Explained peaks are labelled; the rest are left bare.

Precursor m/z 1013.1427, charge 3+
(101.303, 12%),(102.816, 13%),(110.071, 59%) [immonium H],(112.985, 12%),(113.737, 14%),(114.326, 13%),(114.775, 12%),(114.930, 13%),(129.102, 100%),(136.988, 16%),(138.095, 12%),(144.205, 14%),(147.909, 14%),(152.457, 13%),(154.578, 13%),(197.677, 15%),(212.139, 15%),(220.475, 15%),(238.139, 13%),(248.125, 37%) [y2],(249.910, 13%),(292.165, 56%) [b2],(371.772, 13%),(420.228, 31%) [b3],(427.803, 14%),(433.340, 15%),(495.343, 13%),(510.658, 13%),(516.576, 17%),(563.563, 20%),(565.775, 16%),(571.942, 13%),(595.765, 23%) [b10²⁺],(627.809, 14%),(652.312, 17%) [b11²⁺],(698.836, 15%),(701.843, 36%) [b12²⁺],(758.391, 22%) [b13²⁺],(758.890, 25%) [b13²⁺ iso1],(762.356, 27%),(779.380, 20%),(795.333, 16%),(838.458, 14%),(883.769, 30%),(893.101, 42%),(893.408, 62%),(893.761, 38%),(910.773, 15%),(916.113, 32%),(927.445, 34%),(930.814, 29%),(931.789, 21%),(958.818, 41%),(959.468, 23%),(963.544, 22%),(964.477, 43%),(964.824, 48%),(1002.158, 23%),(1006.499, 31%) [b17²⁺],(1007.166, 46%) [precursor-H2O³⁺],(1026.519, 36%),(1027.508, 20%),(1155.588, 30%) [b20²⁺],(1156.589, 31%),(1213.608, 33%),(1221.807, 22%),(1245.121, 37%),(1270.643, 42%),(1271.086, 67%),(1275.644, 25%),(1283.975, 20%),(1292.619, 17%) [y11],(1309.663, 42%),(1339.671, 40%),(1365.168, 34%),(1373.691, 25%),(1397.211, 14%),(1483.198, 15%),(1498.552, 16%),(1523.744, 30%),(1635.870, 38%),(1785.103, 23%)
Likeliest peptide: YKQESSESHNIVITEHEVAQDDHLTQ
Confidence in the match: 0.60
Observed mass: 3036.406 Da

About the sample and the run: Organism of origin: Homo sapiens. Fragmentation = HCD.